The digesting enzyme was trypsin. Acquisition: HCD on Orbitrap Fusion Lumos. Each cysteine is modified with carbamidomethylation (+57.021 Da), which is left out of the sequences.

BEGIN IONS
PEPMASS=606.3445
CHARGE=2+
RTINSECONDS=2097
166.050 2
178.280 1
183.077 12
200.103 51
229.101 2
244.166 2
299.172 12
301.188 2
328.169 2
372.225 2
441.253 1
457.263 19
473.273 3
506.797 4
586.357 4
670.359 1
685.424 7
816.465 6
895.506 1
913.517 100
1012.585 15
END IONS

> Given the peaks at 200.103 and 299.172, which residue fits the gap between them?
The spacing of 99.069 matches valine (V), whose residue mass is 99.068.

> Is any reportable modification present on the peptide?
No modification to report.

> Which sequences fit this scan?
  AQVPMVLTAGPK: 99%

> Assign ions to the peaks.
b2-NH3	183.077
b2	200.103
int. PM	229.101
y2	244.166
b3	299.172
y3	301.188
int. VPM	328.169
y4	372.225
int. PMVL	441.253
y9++	457.263
y5	473.273
y10++	506.797
y6	586.357
y7	685.424
y8	816.465
y9-H2O	895.506
y9	913.517
y10	1012.585

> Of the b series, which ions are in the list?
b2 and b3.

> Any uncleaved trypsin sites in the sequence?
Zero.

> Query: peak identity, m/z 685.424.
Identity of m/z 685.424: y7 - the last 7 residues (VLTAGPK), charge 1+.

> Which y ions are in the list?
y2, y3, y4, y5, y6, y7, y8, y9 and y10.